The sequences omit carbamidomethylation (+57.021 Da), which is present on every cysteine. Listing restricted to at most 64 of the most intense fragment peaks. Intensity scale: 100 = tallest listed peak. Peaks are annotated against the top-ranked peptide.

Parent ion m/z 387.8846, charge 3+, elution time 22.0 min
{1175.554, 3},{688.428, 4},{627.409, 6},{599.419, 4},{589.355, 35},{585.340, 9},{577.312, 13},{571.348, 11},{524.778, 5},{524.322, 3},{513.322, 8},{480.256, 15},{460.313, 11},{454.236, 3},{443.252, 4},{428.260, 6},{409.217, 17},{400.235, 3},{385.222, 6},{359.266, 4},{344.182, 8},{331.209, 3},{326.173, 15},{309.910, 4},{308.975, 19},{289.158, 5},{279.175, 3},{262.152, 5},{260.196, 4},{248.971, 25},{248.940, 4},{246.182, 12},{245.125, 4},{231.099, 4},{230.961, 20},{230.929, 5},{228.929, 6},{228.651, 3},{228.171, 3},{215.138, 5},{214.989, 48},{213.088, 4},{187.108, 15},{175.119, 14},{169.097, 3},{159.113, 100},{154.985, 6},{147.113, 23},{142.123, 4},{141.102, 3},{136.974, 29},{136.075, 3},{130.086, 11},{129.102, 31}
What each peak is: 175.119 is y1, 262.152 is y2, 409.217 is y3, 480.256 is y4, 577.312 is y5, 289.158 is y5 2+, 524.778 is y9 2+, 385.222 is b3, 585.340 is b5, 245.125 is y2-NH3
Possible peptides:
  IDRVTPAFSR	0.90
Modifications: none | Formula: C51H84N16O15 | Calculated mass: 1160.6302 Da | Mass error: +1.5 ppm | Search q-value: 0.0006 | Precursor neutral mass: 1160.632 Da | Order not shown by the fragments: D2-R3, V4-T5

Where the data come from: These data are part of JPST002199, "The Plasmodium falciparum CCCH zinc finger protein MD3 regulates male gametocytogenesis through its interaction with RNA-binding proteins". Sample conditions: organism: Plasmodium falciparum. Digestion enzyme: trypsin. Peptides were fragmented with HCD.